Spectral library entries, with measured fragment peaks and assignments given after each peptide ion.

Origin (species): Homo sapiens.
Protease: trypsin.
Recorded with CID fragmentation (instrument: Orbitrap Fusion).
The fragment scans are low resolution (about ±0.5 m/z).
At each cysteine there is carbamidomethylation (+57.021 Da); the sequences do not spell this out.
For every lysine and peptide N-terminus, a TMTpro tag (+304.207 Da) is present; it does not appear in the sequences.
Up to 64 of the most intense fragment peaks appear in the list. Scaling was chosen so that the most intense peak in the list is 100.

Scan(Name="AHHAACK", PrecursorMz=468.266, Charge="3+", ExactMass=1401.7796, mz=[305.3,306.2,311.7,323.2,325.8,338.3,339.2,347.3,361.3,374.8,376.4,396.9,409.5,421.1,424.4,427.5,428.5,430.5,431.4,432.3,435.6,436.5,437.5,438.4,442.2,445.1,446.0,447.0,447.8,448.7,449.6,450.3,451.3,452.3,453.6,456.1,456.8,459.1,459.8,460.8,462.3,463.2,476.8,485.6,512.4,513.3,514.3,597.4,599.4,611.4,612.4,613.5,615.4,622.6,623.6,624.7,625.4,650.4,681.7,682.4,683.4,753.5,754.4,777.5], intensity=[28.2,12.0,16.0,10.8,62.8,44.7,5.9,9.6,100.0,4.9,4.5,44.1,5.2,5.3,4.5,4.3,4.5,5.4,4.4,9.9,5.4,7.1,5.5,7.9,7.0,6.9,61.8,15.5,6.4,4.6,5.3,52.1,20.9,15.5,18.6,11.2,10.2,61.3,35.7,9.1,48.9,5.3,5.3,6.1,4.7,40.8,9.2,4.7,6.4,25.3,12.8,4.8,4.6,26.4,18.8,34.7,12.7,6.7,5.5,49.4,15.3,17.7,4.8,4.7], ion=["","","","","b3^2","","","","b4^2","","b1","b5^2","","","","","","","","","","","","","","","y5^2","","","","","","y1","","","","","","","","precursor-H2O^3","","b6^2","","","b2","","","","y2","y2 13C","","","","","","","b3","","y3","y3 13C","y4","y4 13C",""])
Estimated confidence: confident

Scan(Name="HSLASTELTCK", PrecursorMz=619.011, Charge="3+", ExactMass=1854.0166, mz=[306.3,356.9,413.1,433.4,442.3,451.4,452.3,506.8,515.9,516.9,548.3,554.7,558.5,563.1,564.1,571.5,572.5,573.4,578.1,580.7,582.8,587.4,588.5,592.8,596.2,597.8,598.8,599.8,601.3,603.1,604.0,605.1,607.3,608.8,610.1,610.7,611.4,613.0,613.9,642.6,648.3,689.3,694.0,694.8,702.9,703.9,711.5,712.4,713.5,714.7,731.6,735.0,786.8,825.5,848.8,849.7,850.7,851.7,1031.6,1079.7,1080.7,1081.6,1082.7,1083.7], intensity=[8.6,11.5,5.1,10.5,10.6,45.0,16.5,16.3,82.9,6.8,5.5,6.3,12.3,7.9,6.5,8.0,100.0,8.8,5.2,5.6,14.7,8.9,5.5,17.4,6.3,25.8,15.5,7.6,17.0,9.2,13.1,8.8,30.5,14.5,27.3,5.5,49.5,95.3,10.4,5.9,6.9,7.5,27.0,5.2,18.9,5.4,6.3,44.8,14.7,8.9,6.9,11.3,6.1,13.0,6.1,7.5,12.8,7.2,5.9,5.1,6.7,9.2,10.6,5.7], ion=["y2^2","y3^2","","y1-H2O","b1","y1","y1 13C","b7-H2O^2","b7^2","","","","","","","","b8^2","","","","","","","","","","","","","","","","y8^2","","","","y2","precursor-H2O^3","","","","","b10-H2O^2","","b10^2","","","y3","","","","","","y4","","","","","","","","","",""])
Estimated confidence: confident